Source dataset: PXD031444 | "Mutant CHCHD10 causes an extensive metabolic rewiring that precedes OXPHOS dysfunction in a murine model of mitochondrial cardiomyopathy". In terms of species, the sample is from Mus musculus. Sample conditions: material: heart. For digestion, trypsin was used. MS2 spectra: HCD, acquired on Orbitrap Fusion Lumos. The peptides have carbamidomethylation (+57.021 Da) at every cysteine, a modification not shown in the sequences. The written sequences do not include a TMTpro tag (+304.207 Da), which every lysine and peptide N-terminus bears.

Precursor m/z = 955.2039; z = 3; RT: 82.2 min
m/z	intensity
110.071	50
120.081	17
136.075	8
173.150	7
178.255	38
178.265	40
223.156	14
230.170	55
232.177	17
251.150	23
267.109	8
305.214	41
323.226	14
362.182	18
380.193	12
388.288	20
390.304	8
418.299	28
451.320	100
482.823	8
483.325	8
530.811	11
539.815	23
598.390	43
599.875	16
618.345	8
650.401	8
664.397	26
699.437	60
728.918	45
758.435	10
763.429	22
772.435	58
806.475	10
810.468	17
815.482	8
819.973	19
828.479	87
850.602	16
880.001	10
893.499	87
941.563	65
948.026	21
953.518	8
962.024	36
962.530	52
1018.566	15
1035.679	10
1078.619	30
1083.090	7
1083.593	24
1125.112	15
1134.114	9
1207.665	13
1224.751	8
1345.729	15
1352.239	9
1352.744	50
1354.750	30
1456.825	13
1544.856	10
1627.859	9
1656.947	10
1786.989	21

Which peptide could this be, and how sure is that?
LKNAYEESLEHLETFK
Probability correct: 0.99

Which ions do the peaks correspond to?
110.071: H immonium | 120.081: F immonium | 136.075: Y immonium | 223.156: int(HL-CO) | 251.150: int(HL) | 267.109: int(EH) | 305.214: whole tag | 362.182: int(LEH-H2O) | 380.193: int(LEH) | 390.304: a1 | 418.299: b1 | 451.320: y1 | 482.823: b3^2 | 483.325: b3^2+i | 530.811: y6-H2O^2 | 539.815: y6^2 | 598.390: y2 | 599.875: b5^2 | 664.397: b6^2 | 699.437: y3 | 728.918: b7^2 | 763.429: b8-H2O^2 | 772.435: b8^2 | 810.468: y4-H2O | 819.973: b9-H2O^2 | 828.479: y4 | 850.602: b2 | 893.499: b10^2 | 941.563: y5 | 953.518: b11-NH3^2 | 962.024: b11^2 | 962.530: b11^2+i | 1018.566: b12^2 | 1035.679: b4 | 1078.619: y6 | 1083.090: b13^2 | 1207.665: y7 | 1456.825: b7 | 1656.947: b9

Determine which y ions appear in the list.
y1, y2, y3, y4, y5, y6 and y7.

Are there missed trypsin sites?
Missed cleavages: 1; C-terminal to K2.